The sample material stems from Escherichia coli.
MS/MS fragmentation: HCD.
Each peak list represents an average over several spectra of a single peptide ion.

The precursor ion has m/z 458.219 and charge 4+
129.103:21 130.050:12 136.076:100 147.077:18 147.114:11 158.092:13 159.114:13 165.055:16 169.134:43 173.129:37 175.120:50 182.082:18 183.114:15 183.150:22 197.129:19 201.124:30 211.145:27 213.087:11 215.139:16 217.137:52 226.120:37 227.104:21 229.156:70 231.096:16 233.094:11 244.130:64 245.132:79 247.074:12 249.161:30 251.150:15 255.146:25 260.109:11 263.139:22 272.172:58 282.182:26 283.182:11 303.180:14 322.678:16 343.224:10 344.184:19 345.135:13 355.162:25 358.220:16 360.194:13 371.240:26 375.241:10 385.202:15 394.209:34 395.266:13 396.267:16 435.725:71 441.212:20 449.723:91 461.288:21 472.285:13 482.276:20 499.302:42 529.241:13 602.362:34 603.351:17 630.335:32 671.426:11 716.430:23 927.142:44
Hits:
1. LMTEFN[+0.9840]YNSVMQVPR [0.45]
2. LMTEFNYN[+0.9840]SVMQVPR [0.40]
The site of the modification is ambiguous.
Protein's organism: Escherichia coli
Assignments (best match): imm. Y (136.076) | y1-NH3 (158.092) | y1 (175.120) | a2 (217.137) | b2 (245.132) | y2-NH3 (255.146) | y2 (272.172) | y3 (371.240) | y4-NH3 (482.276) | y4 (499.302) | y5 (630.335)